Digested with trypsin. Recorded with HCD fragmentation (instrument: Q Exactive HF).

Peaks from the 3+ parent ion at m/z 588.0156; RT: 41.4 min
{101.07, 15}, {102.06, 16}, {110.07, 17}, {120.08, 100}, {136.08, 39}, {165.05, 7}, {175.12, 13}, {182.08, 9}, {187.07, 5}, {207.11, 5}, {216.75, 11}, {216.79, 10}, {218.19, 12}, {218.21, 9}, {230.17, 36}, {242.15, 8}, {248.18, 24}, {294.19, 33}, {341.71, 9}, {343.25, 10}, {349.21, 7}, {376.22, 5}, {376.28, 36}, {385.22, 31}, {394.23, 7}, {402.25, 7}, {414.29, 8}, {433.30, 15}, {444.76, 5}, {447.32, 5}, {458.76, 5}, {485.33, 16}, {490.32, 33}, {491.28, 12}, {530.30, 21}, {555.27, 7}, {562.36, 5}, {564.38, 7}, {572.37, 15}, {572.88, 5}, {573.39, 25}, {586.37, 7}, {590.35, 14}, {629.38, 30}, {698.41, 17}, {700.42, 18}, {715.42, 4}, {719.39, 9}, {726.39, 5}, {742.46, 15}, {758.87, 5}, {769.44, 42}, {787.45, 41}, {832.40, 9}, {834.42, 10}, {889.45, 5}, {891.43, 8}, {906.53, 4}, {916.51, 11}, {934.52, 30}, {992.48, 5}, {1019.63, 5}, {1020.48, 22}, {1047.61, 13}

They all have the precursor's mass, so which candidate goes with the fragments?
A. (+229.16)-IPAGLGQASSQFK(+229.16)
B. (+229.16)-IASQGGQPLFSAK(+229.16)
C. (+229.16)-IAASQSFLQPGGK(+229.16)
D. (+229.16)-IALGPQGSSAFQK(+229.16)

Choose C, (+229.16)-IAASQSFLQPGGK(+229.16). b and y ions with a match: 2 for A, 5 for B, 13 for C and 3 for D.

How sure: near certain, 99%
Fragment matches: 376.28 y1; 433.30 y2; 490.32 y3; 294.19 y4^2; 715.42 y5; 343.25 b1; 414.29 b2; 485.33 b3; 572.37 b4; 700.42 b5; 787.45 b6; 934.52 b7; 1047.61 b8; 698.41 y5-NH3; 769.44 b6-H2O; 916.51 b7-H2O; 906.53 a7; 242.15 internal LQ; 101.07 immonium Q; 120.08 immonium F; 230.17 intact tag